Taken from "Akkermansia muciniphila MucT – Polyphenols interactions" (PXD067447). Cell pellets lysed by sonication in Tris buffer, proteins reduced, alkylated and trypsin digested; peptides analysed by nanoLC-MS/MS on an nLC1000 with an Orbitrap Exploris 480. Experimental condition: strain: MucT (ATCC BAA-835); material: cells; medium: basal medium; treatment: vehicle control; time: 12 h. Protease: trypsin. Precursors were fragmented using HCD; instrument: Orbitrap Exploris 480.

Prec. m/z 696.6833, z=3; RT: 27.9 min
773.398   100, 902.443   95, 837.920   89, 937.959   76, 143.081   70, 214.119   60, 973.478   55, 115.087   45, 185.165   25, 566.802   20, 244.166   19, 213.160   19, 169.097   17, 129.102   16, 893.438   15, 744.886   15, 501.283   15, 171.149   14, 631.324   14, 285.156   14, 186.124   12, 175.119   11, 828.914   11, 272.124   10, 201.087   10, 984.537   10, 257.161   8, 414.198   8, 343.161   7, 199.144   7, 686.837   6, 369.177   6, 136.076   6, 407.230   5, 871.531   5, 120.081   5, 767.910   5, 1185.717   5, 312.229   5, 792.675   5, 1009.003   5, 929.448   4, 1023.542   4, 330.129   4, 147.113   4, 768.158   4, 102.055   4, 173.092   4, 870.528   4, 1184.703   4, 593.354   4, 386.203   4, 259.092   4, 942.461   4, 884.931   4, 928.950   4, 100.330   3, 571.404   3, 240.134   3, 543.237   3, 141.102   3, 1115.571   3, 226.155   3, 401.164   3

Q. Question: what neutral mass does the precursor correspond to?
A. 2087.028 Da, i.e. (m/z − 1.00728) × 3.

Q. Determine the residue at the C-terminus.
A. Arginine (R)

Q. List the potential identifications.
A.
- AAAAEEGVQEMPERVMTIR - 99%

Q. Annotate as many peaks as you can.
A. 102.055 [imm. E] | 115.087 [a2] | 143.081 [b2] | 173.092 [int. AE-CO] | 175.119 [y1] | 186.124 [a3] | 201.087 [int. AE] | 214.119 [b3] | 257.161 [a4] | 259.092 [int. EE] | 272.124 [int. AAE] | 285.156 [b4] | 330.129 [int. AEE] | 343.161 [int. AAAE] | 386.203 [a5] | 401.164 [int. AAEE] | 414.198 [b5] | 501.283 [y8^2] | 543.237 [b6] | 566.802 [y9^2] | 631.324 [y10^2] | 686.837 [y11-NH3^2] | 744.886 [y12^2] | 773.398 [y13^2] | 828.914 [y14-H2O^2] | 837.920 [y14^2] | 893.438 [y15-H2O^2] | 902.443 [y15^2] | 928.950 [y16-H2O^2] | 929.448 [y16-NH3^2] | 937.959 [y16^2] | 973.478 [y17^2] | 984.537 [y8-NH3] | 1009.003 [y18^2] | 1115.571 [y9-NH3]

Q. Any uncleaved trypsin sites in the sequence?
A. 1; cleavage was missed after R14.

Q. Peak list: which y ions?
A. y1, y8, y9, y10, y12, y13, y14, y15, y16, y17 and y18.

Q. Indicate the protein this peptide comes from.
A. TonB-dependent receptor (Amuc_0336, B2UMW9), residues 40 to 58.